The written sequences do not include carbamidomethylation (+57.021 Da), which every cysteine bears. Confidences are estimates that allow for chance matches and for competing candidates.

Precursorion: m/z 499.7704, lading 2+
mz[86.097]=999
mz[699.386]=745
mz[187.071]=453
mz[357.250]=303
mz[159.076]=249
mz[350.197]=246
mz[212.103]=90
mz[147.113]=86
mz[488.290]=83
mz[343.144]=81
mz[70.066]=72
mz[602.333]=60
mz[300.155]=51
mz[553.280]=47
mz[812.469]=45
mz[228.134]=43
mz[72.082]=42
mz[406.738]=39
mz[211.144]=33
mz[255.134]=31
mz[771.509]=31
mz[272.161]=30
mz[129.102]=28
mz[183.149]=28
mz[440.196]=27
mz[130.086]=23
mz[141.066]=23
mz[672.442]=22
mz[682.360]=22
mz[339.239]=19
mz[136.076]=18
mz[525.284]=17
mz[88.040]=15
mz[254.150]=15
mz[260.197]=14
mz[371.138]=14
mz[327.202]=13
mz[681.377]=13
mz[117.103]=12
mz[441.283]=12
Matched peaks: 70.066: immonium P, 86.097: immonium L/I, 88.040: a1, 129.102: y1-H2O, 130.086: y1-NH3, 147.113: y1, 159.076: a2, 183.149: internal-LP-CO, 187.071: b2, 211.144: internal-LP, 212.103: internal-PN, 260.197: y2, 272.161: a3, 300.155: b3, 339.239: y3-H2O, 343.144: internal-PNM, 350.197: y6^2, 357.250: y3, 406.738: y7^2, 440.196: internal-PNMP, 488.290: y4, 553.280: internal-PNMPI, 602.333: y5, 682.360: y6-NH3, 699.386: y6, 812.469: y7
Best hit: DALPNMPIK (0.99)
PTMs: none; Chemical formula: C44H75N11O13S; Mass error: -0.4 ppm; Bonds covered: 7 of 8; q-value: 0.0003; Protein: Large ribosomal subunit protein uL14 (rplN, P73310); Location: 45-53; Observed mass: 997.526 Da; Residues whose order the peaks leave open: D1-A2

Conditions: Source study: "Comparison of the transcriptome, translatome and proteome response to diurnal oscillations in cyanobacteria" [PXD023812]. Source species: Synechocystis sp. PCC 6803 substr. GT-I. The sample: strain: PCC 6803 substrain GT-I; material: cells; medium: BG-11; setting: turbidostat photobioreactor, artificial day-night light regime, 7% CO2. Protein digestion was performed with trypsin. These are HCD spectra acquired on Q Exactive HF.